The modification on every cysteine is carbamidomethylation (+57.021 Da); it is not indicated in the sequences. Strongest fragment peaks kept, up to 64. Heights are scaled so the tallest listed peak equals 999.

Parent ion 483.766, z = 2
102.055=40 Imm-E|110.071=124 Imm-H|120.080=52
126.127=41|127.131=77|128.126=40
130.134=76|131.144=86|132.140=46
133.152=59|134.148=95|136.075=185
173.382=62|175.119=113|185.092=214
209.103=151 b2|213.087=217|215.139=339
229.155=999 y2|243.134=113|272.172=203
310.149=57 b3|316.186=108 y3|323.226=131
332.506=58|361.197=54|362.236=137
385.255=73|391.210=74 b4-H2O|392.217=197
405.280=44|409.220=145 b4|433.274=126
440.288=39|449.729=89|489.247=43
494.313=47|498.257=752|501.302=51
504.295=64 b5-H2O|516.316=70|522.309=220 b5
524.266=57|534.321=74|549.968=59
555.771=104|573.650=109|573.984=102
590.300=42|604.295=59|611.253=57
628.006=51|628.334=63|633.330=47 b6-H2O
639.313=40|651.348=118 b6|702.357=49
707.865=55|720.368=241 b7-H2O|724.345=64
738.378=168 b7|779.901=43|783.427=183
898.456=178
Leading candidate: HATVLESPL - 0.99
Formula: C43H71N11O14; Theoretical neutral mass: 965.5182 Da; Matched intensity: 32%; Bonds covered: 6 of 8; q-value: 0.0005; Source protein: Carbon monoxide dehydrogenase medium chain (cutM2, A0A0D8FV11); Position in protein: 79-87; Species: Ferrimicrobium acidiphilum; Measured neutral mass: 965.517 Da; Specificity: one end was not made by the enzyme

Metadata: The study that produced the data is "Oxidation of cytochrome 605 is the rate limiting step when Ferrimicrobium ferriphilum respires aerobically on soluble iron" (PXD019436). The sample analysed here came from Ferrimicrobium acidiphilum DSM 19497. Sample conditions: strain: DSM 19497; material: cells. Peptides were produced with trypsin as the protease. Instrument used: Orbitrap Fusion. Fragmentation used: HCD.